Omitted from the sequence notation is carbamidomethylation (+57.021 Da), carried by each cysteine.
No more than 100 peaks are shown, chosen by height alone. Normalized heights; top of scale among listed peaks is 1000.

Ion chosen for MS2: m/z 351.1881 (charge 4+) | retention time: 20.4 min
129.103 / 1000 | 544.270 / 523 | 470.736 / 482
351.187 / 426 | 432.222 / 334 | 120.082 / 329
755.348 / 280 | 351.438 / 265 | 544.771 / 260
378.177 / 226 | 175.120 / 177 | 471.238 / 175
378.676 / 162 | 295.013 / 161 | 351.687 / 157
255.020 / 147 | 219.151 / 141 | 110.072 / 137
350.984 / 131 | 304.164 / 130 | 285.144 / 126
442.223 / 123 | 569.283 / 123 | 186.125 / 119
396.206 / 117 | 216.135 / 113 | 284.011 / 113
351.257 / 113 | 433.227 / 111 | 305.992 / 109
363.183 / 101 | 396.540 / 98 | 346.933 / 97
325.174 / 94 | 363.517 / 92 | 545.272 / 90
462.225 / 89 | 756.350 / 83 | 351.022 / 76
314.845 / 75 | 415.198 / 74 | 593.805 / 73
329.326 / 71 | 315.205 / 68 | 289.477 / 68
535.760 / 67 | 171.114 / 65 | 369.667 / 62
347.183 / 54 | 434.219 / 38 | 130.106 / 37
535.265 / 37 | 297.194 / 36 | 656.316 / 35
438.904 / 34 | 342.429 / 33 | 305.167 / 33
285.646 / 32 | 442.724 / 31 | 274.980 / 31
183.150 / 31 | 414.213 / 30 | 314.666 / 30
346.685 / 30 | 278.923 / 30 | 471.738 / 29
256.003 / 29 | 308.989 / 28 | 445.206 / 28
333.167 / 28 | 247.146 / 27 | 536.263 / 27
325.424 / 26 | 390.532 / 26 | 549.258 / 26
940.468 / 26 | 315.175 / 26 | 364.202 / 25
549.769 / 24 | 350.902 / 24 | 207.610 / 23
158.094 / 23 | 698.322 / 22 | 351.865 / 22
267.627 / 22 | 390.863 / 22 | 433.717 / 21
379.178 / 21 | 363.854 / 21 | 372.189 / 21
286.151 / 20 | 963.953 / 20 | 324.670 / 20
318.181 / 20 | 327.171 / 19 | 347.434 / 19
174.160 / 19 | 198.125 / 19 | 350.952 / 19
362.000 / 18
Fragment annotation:
175.120,y1
304.164,y2
432.222,y3
569.283,y4
285.144,y4^2+
698.322,y5
755.348,y6
378.177,y6^2+
442.223,y7^2+
940.468,y8
470.736,y8^2+
544.270,y9^2+
363.183,y9^3+
593.805,y10^2+
396.206,y10^3+
438.904,y11^3+
216.135,b2
315.205,b3
158.094,y1-NH3
286.151,y2-H2O
414.213,y3-H2O
415.198,y3-NH3
207.610,y3-H2O^2+
369.667,y6-NH3^2+
433.717,y7-NH3^2+
462.225,y8-NH3^2+
535.265,y9-H2O^2+
535.760,y9-NH3^2+
198.125,b2-H2O
297.194,b3-H2O
346.685,precursor-H2O^4+
346.933,precursor-NH3^4+
351.187,precursor^4+
186.125,internal GK
219.151,internal VF-CO
247.146,internal VF
372.189,internal GKGE
110.072,Imm-H
120.082,Imm-F
285.646,y4^2+ isotope
305.167,y2 isotope
347.183,precursor-NH3^4+ isotope
347.434,precursor-NH3^4+ 2nd isotope
351.438,precursor^4+ isotope
351.687,precursor^4+ 2nd isotope
363.517,y9^3+ isotope
363.854,y9^3+ 2nd isotope
378.676,y6^2+ isotope
379.178,y6^2+ 2nd isotope
396.540,y10^3+ isotope
433.227,y3 isotope
442.724,y7^2+ isotope
471.238,y8^2+ isotope
471.738,y8^2+ 2nd isotope
536.263,y9-NH3^2+ isotope
544.771,y9^2+ isotope
545.272,y9^2+ 2nd isotope
756.350,y6 isotope
Leading candidate: SKVFGKGEHQER
Match confidence: almost certain, 99%
Could also be: -
Monoisotopic mass: 1400.7161 Da
Matched intensity: 69%
Measured neutral mass: 1400.723 Da
Residues the ladder does not order: none

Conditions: organism=Homo sapiens. The sample was digested using trypsin. The fragments were produced by HCD.